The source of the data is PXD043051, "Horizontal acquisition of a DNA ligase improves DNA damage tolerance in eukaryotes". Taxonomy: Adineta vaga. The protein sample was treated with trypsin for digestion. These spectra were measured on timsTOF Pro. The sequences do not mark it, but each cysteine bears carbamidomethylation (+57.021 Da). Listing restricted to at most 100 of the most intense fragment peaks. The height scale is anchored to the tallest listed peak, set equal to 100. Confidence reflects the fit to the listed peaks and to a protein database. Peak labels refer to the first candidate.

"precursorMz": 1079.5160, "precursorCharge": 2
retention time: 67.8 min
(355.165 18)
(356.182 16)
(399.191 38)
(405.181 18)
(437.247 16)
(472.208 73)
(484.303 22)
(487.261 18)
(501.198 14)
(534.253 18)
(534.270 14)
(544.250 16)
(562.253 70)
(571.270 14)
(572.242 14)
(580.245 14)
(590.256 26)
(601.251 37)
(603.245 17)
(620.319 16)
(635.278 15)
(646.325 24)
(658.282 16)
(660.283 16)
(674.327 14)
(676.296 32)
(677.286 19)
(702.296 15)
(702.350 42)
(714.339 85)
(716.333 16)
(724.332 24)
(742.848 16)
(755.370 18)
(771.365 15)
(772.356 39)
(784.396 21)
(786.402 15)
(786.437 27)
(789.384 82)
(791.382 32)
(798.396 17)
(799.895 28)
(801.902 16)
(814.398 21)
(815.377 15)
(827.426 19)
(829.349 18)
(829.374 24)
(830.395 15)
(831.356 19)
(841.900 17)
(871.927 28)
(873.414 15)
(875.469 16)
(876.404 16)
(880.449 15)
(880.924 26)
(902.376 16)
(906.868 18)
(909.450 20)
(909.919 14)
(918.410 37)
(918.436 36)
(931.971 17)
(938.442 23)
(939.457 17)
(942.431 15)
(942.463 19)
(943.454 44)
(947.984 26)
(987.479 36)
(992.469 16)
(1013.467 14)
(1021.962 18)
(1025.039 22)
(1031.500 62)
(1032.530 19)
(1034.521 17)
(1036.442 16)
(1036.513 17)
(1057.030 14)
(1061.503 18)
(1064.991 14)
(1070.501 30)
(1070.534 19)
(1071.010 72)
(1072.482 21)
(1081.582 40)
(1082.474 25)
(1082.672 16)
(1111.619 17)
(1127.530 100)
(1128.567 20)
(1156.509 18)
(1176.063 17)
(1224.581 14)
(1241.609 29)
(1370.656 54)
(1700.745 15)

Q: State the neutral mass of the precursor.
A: 2157.017 Da, where the mass equals 2 times (m/z − 1.00728).

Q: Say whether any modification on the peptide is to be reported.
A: No.

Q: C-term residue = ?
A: Arginine, written R.

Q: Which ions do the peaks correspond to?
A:
- y9+, 1127.530
- y5+, 714.339
- b7+, 789.384
- y3+, 472.208
- prec-NH3++, 1071.010
- b5+, 562.253
- b9+, 1031.500
- internal PVDYNI, 702.350
- b7-NH3+, 772.356
- b4+, 399.191
- y4+, 601.251
- b8+, 918.410
- y16++, 987.479
- b6+, 676.296
- y8+, 1070.501
- y14-NH3++, 871.927
- y6+, 829.374
- b5-H2O+, 544.250
- b6-H2O+, 658.282
- b17++, 992.469
- b7-H2O+, 771.365
- y7+, 942.431

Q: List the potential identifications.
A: SPVDYNIELGQLDLEHCR [very high]

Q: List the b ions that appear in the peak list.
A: b4, b5, b6, b7, b8, b9 and b17.

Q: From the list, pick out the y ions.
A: y3, y4, y5, y6, y7, y8, y9 and y16.

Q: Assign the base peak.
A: m/z 1127.530 is labelled y9+, which refers to the last 9 residues (GQLDLEHCR), charge 1+.